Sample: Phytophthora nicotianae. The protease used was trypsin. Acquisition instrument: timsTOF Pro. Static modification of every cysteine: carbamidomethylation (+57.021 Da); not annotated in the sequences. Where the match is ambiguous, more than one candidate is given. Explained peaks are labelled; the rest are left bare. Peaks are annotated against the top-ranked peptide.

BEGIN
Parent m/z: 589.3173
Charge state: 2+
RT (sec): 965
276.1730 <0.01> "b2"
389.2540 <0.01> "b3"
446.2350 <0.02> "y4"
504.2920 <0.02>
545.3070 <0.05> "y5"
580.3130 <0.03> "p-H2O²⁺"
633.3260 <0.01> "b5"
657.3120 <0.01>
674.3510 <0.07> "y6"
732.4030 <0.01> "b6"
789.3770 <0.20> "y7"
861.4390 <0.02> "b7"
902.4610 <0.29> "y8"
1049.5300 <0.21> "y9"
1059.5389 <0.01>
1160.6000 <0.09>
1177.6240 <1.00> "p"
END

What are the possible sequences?
KFIDEVEAAR (confidence 99%)

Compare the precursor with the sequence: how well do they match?
The expected m/z is 589.3142, making the error +5.2 ppm.

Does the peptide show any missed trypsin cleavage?
The number of missed sites is 1: after K1.

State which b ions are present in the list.
b2, b3, b5, b6 and b7.